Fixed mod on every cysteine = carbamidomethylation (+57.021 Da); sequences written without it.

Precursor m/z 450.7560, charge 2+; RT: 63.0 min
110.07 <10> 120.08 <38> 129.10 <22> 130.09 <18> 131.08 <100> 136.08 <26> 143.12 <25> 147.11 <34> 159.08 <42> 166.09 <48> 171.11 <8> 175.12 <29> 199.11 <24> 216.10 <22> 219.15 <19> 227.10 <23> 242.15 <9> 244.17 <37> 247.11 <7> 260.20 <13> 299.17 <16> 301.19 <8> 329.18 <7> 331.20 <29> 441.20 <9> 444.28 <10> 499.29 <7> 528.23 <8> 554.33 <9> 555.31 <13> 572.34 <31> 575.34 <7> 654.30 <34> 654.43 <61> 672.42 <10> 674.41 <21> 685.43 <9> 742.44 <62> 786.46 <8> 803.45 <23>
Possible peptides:
#1 PEVDSIIK | 99%
Modified residues: none
Theoretical neutral mass: 899.4964 Da
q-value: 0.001
Annotated peaks:
110.07 <10>(none) 120.08 <38>(none) 129.10 <22>(y1-H2O) 130.09 <18>(y1-NH3) 131.08 <100>(none) 136.08 <26>(none) 143.12 <25>(none) 147.11 <34>(y1) 159.08 <42>(none) 166.09 <48>(none) 171.11 <8>(none) 175.12 <29>(none) 199.11 <24>(a2) 216.10 <22>(none) 219.15 <19>(none) 227.10 <23>(b2) 242.15 <9>(none) 244.17 <37>(none) 247.11 <7>(none) 260.20 <13>(y2) 299.17 <16>(none) 301.19 <8>(none) 329.18 <7>(none) 331.20 <29>(none) 441.20 <9>(b4) 444.28 <10>(none) 499.29 <7>(none) 528.23 <8>(b5) 554.33 <9>(none) 555.31 <13>(none) 572.34 <31>(none) 575.34 <7>(y5) 654.30 <34>(none) 654.43 <61>(none) 672.42 <10>(none) 674.41 <21>(y6) 685.43 <9>(none) 742.44 <62>(none) 786.46 <8>(none) 803.45 <23>(y7)

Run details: Protein digestion was performed with trypsin. Precursors were fragmented using HCD.